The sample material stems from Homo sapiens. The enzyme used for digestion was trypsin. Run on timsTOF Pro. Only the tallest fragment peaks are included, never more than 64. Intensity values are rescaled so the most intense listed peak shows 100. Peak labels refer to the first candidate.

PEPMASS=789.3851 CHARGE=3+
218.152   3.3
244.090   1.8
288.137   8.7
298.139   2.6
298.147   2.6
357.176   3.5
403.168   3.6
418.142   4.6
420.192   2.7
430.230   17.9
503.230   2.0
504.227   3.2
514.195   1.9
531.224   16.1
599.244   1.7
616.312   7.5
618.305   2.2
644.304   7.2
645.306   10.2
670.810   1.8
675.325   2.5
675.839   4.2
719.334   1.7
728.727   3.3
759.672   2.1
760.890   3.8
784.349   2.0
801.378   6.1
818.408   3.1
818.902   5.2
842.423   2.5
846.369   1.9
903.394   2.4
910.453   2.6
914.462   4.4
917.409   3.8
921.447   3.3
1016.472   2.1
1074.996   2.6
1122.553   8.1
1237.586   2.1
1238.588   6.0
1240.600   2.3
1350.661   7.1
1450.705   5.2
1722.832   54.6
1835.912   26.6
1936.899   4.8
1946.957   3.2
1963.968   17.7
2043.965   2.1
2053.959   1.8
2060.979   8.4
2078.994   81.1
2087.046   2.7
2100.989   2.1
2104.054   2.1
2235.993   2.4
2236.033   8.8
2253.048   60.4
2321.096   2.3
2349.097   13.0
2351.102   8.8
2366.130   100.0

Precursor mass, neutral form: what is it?
Evaluating 3 × (m/z − 1.00728) gives 2365.133 Da.

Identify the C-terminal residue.
K (lysine).

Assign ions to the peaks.
y2 218.152; y4 430.230; y7 801.378; y8 914.462; y10 1122.553; y11 1237.586; y12 1350.661; y12²⁺ 675.839; y14²⁺ 760.890; y15²⁺ 818.408; y16 1722.832; y17 1835.912; y18 1963.968; y19 2078.994; y20 2253.048; b2 288.137; b3 403.168; b4 531.224; b5 644.304; b7 846.369; b8 917.409; b9 1016.472; b17 1936.899; b19²⁺ 1074.996; y7-NH3 784.349; y18-NH3 1946.957; y19-H2O 2060.979; y20-NH3 2236.033; b4-NH3 514.195; a4 503.230; a5 616.312; prec 2366.130; internal DQI 357.176; internal C(+71.04)DQ 418.142; y15²⁺ isotope 818.902

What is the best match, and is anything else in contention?
IC(+71.04)DQISDAVLDAHLQQDPDAK, 99%

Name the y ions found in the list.
y2, y4, y7, y8, y10, y11, y12, y14, y15, y16, y17, y18, y19 and y20.

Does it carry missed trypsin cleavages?
Zero missed sites.